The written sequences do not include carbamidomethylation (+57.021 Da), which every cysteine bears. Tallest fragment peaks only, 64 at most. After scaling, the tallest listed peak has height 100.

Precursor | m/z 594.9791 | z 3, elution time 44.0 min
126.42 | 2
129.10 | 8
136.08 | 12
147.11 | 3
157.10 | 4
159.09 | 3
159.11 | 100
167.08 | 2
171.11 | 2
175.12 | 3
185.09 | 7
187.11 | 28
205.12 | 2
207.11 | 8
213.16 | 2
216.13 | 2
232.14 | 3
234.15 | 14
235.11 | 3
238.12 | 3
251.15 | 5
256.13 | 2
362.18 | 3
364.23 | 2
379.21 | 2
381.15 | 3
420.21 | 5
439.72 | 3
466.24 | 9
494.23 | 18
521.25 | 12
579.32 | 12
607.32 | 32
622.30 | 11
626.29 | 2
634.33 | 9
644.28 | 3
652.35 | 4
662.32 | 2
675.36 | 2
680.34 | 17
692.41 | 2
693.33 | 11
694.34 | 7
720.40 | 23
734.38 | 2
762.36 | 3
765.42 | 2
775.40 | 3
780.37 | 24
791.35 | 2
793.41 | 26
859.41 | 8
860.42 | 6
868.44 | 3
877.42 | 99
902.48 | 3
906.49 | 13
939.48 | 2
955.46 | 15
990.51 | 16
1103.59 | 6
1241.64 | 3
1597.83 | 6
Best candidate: SVLDQHLIPSATTGESK (confidence 99%)
Modified residues: none | Mass error: -0.3 ppm | Share of listed intensity explained: 71% | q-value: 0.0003 | Taxon: Sordaria macrospora | Peptide ends: one end was not made by the enzyme | Residues whose order the peaks leave open: S1-V2, L3-H6, G14-E15
Annotation: 159.11 a2, 877.42 y9, 187.11 b2, 793.41 b7, 780.37 y8, 494.23 int(LDQH), 680.34 b6, 990.51 y10, 234.15 y2, 906.49 b8, 521.25 y5, 693.33 y7, 622.30 y6, 859.41 y9-18, 129.10 y1-18, 185.09 int(PS), 1103.59 y11, 420.21 y4, 251.15 int(HL), 157.10 int(PS-28), 775.40 b15(2+), 381.15 int(DQH), 762.36 y8-18, 147.11 y1, 238.12 int(PSA-18), 216.13 y2-18, 167.08 int(PS-18), 256.13 int(PSA), 662.32 b6-18, 379.21 int(QHL), 364.23 int(HLI), 765.42 a7, 213.16 int(VL)

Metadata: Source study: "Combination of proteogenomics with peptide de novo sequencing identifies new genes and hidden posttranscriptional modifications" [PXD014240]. Organism of origin: Sordaria macrospora. Sample details: strain: R19027 (wild type); genotype: wild type; genome: PRJNA391581; material: mycelium; time: 7 days; medium: BMM liquid medium; method: trypsin digestion, pH 8. enzyme=trypsin.